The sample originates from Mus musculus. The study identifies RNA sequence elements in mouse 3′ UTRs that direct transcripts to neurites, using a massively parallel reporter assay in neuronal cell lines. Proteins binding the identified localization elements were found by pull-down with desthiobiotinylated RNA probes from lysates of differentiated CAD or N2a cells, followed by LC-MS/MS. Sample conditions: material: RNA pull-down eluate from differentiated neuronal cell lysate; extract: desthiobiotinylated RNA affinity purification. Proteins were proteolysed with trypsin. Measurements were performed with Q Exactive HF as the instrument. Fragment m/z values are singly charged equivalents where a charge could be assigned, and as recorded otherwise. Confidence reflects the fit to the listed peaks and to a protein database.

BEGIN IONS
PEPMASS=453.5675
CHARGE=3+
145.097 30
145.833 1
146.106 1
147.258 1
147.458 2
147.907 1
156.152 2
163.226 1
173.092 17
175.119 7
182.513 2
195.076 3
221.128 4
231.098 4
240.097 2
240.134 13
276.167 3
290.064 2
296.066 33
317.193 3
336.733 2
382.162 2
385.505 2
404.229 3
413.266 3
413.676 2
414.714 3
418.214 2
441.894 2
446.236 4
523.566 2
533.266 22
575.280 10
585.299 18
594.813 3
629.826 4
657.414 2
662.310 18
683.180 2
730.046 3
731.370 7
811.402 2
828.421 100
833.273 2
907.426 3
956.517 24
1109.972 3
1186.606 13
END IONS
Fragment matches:
| m/z | ion |
|---|---|
| 145.097 | a2 |
| 173.092 | b2 |
| 175.119 | y1 |
| 231.098 | int. TE |
| 317.193 | y3 |
| 414.714 | y8++ |
| 446.236 | y4 |
| 575.280 | y5 |
| 585.299 | y11-NH3++ |
| 731.370 | y7 |
| 811.402 | y8-NH3 |
| 828.421 | y8 |
| 956.517 | y9 |
| 1186.606 | y11 |
Proposed peptide: TATEKPGVEEAAR
Match confidence: near certain
Modifications: none
Theoretical neutral mass: 1357.6838 Da
Share of listed intensity explained: 62%
Protein's organism: Mus musculus